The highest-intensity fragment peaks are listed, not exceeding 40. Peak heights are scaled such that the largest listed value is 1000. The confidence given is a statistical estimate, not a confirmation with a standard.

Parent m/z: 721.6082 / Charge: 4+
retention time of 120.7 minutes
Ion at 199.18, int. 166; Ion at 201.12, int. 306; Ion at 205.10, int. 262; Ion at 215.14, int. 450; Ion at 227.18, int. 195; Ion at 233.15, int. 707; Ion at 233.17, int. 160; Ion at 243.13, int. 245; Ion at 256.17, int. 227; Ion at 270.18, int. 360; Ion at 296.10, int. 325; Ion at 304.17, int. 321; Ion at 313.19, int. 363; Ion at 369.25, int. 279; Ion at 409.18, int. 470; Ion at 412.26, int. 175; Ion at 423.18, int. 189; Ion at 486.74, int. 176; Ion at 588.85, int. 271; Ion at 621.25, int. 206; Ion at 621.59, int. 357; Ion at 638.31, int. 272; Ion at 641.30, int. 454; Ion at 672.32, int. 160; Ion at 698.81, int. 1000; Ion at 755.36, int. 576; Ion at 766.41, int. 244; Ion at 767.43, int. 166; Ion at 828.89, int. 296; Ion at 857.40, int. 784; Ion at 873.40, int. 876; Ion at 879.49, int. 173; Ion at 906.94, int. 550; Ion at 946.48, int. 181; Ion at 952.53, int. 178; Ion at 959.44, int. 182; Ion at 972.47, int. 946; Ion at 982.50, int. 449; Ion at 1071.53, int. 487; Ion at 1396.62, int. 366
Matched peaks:
638.31 → y5
766.41 → y6
879.49 → y7
641.30 → y11^2+
1396.62 → y12
698.81 → y12^2+
755.36 → y13^2+
828.89 → y14^2+
857.40 → y15^2+
906.94 → y16^2+
672.32 → b6
873.40 → b8
972.47 → b9
486.74 → b9^2+
1071.53 → b10
205.10 → int. GF
256.17 → int. VVG
304.17 → int. VGF
313.19 → int. NVV
412.26 → int. NVVV
First choice: KLDDAESNVVVGFLDGDDDLKNAFMR 90%
Elemental formula: C124H195N33O44S
Calculated monoisotopic mass: 2882.3756 Da
Mass error: +9.7 ppm
Backbone bonds with an ion: 12 of 25
Protein: Protein disulfide-isomerase (NEMVEDRAFT_v1g218982, A7SXD7)
Organism: Nematostella vectensis
Residues the ladder does not order: K1-E6, S7-N8, G16-D19, N22-R26

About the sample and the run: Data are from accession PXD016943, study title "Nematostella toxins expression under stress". The sample analysed here came from Nematostella vectensis. Recorded for this sample: material: whole polyps (3 females pooled); strain: North Carolina population; treatment: control (20 °C, normal conditions). The peptides result from digestion with trypsin. Which instrument and fragmentation? Q Exactive and HCD.